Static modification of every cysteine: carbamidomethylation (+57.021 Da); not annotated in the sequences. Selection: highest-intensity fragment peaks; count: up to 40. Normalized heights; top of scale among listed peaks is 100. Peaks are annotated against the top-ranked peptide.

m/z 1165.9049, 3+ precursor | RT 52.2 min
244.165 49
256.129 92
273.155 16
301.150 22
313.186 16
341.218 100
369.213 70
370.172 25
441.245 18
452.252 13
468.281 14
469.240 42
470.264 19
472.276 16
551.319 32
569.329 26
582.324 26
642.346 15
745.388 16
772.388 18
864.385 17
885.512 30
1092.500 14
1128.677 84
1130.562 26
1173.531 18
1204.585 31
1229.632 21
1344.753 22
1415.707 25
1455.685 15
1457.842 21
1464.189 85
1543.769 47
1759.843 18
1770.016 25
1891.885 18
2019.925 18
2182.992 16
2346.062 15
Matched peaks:
244.17  y2
1130.56  y10
1229.63  y11
1415.71  y12
1543.77  y14
772.39  y14++
1759.84  y16
2019.93  y18
2182.99  y19
2346.06  y20
1173.53  y20++
1464.19  y26++
569.33  b6
1455.69  y26-NH3++
551.32  b6-H2O
256.13  internal PTG
301.15  internal SNV
369.21  internal PTGL
370.17  internal PASN
469.24  internal PASNV
582.32  internal PASNVL
Possible identities:
#1 VTPTGLPASNVLYYEMTDGAWVCVRPSGTEPK: 90%
Calculated mass: 3494.6850 Da | Share of listed intensity explained: 58% | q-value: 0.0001 | From protein: Phosphoglucomutase (pgcA_2, C7G8F2) | Residues: 513-544 | Measured neutral mass: 3494.693 Da

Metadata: organism=Roseburia intestinalis L1-82. Recorded for this sample: strain: L1-82; genome: PRJNA30005; medium: YCFA with 0.5% glucose; time: mid-exponential phase. Enzymatic digestion was performed using trypsin. These are HCD spectra acquired on Q Exactive.